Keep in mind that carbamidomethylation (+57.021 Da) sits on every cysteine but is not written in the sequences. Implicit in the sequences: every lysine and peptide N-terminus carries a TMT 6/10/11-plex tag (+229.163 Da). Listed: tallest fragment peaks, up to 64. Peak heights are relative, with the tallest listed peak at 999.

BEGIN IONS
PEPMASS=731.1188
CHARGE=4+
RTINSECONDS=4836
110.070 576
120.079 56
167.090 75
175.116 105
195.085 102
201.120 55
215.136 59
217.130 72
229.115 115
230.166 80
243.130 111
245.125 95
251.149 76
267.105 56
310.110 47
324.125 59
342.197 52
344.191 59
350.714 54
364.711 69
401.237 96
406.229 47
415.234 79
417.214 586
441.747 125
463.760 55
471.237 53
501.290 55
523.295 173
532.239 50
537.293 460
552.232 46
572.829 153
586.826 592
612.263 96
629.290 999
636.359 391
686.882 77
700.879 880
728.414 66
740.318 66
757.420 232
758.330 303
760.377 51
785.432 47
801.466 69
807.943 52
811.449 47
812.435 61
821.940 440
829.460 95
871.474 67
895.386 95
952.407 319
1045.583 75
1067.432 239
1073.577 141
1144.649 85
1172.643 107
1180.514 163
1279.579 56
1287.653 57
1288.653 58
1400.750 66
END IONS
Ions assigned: Imm-H at 110.070; Imm-F at 120.079; int GH-CO at 167.090; y1 at 175.116; int GH at 195.085; int VE-CO at 201.120; int EL-CO at 215.136; int PF-CO at 217.130; int VE at 229.115; cleaved tag at 230.166; int EL at 243.130; int PF at 245.125; b2^2 at 251.149; int HE at 267.105; int DGH at 310.110; int GHE at 324.125; int VEL at 342.197; int PFV at 344.191; b4^2 at 364.711; b5-H2O^2 at 406.229; b5^2 at 415.234; y4 at 417.214; b6^2 at 463.760; int VELE at 471.237; b2 at 501.290; y5 at 532.239; b7^2 at 537.293; b8^2 at 586.826; y6-NH3 at 612.263; y6 at 629.290; b9^2 at 636.359; b10^2 at 700.879; b4 at 728.414; y7-H2O at 740.318; b11^2 at 757.420; y7 at 758.330; a5 at 801.466; b5-H2O at 811.449; b5-NH3 at 812.435; b12^2 at 821.940; b5 at 829.460; b13^2 at 871.474; y8 at 895.386; y9 at 952.407; a7 at 1045.583; y10 at 1067.432; b7 at 1073.577; a8 at 1144.649; b8 at 1172.643; y11 at 1180.514; y12 at 1279.579; b10 at 1400.750
Assignment: RDVQTPFVVELEVLDGHEPDGGQR
Match probability: 0.99
Also possible: -
Molecular formula: C124[13C]4H202N35[15N]O42; Precursor mass error: -14.4 ppm; Share of listed intensity explained: 90%; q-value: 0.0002; Measured neutral mass: 2920.446 Da; Order not shown by the fragments: R1-D2, V3-Q4, G21-Q23

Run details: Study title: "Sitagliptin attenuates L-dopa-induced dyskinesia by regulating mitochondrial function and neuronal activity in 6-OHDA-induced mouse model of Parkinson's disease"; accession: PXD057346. Source species: Mus musculus. Conditions of this sample: run type: fraction series; material: striatum; mixed conditions: vehicle + L-dopa and sitagliptin + L-dopa; fraction: fraction 11. Digested with trypsin. Precursors were fragmented using HCD; instrument: Orbitrap Exploris 240.